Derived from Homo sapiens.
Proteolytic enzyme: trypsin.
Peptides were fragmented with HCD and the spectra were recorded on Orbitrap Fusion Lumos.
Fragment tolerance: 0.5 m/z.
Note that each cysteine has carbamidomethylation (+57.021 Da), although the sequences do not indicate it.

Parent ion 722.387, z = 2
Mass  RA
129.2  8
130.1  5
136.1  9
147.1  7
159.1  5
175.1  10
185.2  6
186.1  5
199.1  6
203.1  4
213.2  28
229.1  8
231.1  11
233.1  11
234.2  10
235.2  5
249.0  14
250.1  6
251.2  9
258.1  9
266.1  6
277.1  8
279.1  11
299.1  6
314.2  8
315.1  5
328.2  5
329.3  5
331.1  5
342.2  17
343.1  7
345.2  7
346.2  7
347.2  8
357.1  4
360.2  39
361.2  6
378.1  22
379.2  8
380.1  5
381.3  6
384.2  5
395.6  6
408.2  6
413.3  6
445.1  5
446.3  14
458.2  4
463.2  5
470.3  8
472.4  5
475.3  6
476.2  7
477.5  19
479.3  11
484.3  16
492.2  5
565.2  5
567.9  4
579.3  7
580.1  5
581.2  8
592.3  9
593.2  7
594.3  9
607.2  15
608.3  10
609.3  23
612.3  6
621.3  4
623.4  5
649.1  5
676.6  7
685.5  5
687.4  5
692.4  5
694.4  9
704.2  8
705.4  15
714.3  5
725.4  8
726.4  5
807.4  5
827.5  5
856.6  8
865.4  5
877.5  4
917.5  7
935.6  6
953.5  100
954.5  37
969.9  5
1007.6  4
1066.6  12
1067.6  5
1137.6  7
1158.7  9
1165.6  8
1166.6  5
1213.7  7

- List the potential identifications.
  ETFLPMLQHISK, probability 98%

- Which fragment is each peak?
  147.1  y1
234.2  y2
347.2  y3
484.3  y4
612.3  y5
725.4  y6
856.6  y7
953.5  y8
477.5  y8²⁺
1066.6  y9
1213.7  y10
607.2  y10²⁺
231.1  b2
378.1  b3
329.3  y3-H2O
594.3  y5-H2O
213.2  b2-H2O
360.2  b3-H2O
203.1  a2
463.2  a4
361.2  b3-H2O iso1
726.4  y6 iso1
954.5  y8 iso1
1067.6  y9 iso1

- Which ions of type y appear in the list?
  y1, y2, y3, y4, y5, y6, y7, y8, y9 and y10.